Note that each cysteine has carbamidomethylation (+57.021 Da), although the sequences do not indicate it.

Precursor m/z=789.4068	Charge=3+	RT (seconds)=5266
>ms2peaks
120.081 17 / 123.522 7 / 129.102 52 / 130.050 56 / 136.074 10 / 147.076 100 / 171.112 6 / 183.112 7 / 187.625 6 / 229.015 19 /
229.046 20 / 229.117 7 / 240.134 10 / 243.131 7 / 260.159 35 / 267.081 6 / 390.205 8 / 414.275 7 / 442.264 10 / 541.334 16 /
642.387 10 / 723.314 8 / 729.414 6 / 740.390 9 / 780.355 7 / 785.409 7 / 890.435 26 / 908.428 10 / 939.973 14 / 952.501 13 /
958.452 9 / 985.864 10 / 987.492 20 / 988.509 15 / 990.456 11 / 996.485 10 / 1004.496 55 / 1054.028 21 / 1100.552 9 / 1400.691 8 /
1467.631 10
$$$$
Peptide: KEAIVTSEELGQDLEHVEVLQ
Chance of being right: 0.99
PTMs: none; Mass error: -1.1 ppm; Intensity explained: 59%; Bonds covered: 11 of 20; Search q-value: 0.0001; Organism: Homo sapiens; Observed mass: 2365.199 Da; Residues whose order the peaks leave open: K1-I4, L10-D13, L14-H16
Annotation:
147.076  y1
260.159  y2
442.264  b4
541.334  b5
642.387  b6
729.414  b7
987.492  b9
1400.691  b13
890.435  b16++
939.973  b17++
1004.496  b18++
1054.028  b19++
130.050  y1-NH3
243.131  y2-NH3
240.134  b2-H2O
171.112  int(LG)
229.117  int(DL)

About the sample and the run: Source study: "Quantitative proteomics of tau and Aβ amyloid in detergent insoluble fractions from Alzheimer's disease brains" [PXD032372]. Species sampled: Homo sapiens. Recorded for this sample: material: frontal cortex; clinical group: Alzheimer's disease. Digestion protease: Lys-N. Tandem mass spectra were obtained on Orbitrap Eclipse by means of HCD fragmentation.